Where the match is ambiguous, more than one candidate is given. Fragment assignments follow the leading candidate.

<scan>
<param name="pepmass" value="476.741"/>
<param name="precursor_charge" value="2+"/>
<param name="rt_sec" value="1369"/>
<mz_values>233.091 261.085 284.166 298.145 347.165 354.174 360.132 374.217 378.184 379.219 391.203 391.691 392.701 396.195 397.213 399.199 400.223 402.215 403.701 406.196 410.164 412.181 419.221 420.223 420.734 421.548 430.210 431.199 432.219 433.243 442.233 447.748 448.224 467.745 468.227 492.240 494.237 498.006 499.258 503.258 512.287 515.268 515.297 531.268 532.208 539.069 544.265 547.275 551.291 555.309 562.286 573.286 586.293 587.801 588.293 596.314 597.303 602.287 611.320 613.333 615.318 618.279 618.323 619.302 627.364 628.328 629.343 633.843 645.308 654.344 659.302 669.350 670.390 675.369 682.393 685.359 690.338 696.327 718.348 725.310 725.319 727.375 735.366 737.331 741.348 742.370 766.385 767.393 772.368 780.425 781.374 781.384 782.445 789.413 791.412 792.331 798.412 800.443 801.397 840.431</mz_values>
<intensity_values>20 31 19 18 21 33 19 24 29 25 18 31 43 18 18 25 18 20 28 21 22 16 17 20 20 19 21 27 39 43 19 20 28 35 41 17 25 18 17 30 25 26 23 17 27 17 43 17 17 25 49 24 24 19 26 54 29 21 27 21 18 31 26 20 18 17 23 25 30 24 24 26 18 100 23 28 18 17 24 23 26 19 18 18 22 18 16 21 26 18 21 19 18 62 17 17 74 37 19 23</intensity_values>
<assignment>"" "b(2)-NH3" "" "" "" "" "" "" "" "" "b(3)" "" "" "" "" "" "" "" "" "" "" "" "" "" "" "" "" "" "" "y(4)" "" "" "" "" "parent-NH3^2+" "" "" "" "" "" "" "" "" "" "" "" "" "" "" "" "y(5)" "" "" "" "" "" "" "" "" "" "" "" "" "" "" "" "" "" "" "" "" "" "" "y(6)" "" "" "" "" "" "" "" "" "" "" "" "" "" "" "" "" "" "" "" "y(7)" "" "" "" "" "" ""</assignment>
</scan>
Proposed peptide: YNIETQGK
Match confidence: firm
Mods: none
Elemental formula: C41H65N11O15
Monoisotopic mass: 951.4662 Da
Intensity explained: 14%
Bond coverage: 4 of 7
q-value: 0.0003
From protein: Bifunctional protein FolD (folD, A0A0K2HIZ6)
Order taken from the database: T5-K8

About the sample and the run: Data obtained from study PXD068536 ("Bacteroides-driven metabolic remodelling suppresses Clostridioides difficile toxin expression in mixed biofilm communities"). Sampled organism(s): Phocaeicola dorei CL02T00C15. Sample details: strain: CL02T00C15; medium: SAB+ broth. The protease here was trypsin. Run on timsTOF Pro.